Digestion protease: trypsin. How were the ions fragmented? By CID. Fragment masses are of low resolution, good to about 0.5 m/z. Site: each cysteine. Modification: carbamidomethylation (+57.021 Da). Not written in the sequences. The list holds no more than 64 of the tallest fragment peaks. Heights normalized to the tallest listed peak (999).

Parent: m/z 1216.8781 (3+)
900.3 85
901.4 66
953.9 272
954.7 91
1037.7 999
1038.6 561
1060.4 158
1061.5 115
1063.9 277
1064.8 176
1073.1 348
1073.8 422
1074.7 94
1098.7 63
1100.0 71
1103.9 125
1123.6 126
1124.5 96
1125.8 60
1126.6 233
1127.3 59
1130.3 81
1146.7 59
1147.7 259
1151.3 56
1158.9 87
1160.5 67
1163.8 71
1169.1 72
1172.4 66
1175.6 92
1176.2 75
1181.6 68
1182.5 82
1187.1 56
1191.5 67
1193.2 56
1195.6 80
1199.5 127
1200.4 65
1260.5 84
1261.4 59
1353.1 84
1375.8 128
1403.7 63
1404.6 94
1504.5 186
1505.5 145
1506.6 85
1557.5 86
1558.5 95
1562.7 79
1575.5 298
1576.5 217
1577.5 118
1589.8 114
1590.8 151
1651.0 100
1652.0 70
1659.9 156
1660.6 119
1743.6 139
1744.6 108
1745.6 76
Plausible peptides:
1. GNDAIQCADSGQWTAPAPFCEALQCPEFPVPSK 0.90
Calculated mass: 3647.6119 Da
Intensity explained: 43%
Bond coverage: 9 of 32
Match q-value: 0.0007
Precursor neutral mass: 3647.612 Da
Annotated peaks: 900.3 [y_8], 1060.4 [y_9 +C], 953.9 [y_16++], 1037.7 [y_18++ +PA], 1073.1 [y_19++ +A], 1123.6 [y_20++ +T], 1353.1 [y_24++], 1589.8 [y_28++], 1504.5 [b_14], 1575.5 [b_15 +A], 1743.6 [b_17 +PA], 1659.9 [b_30++], 1199.5 [b_12-H2O], 1557.5 [b_15-H2O], 1558.5 [b_15-NH3], 1061.5 [y_9 isotope], 1505.5 [b_14 isotope], 1576.5 [b_15 isotope], 1744.6 [b_17 isotope]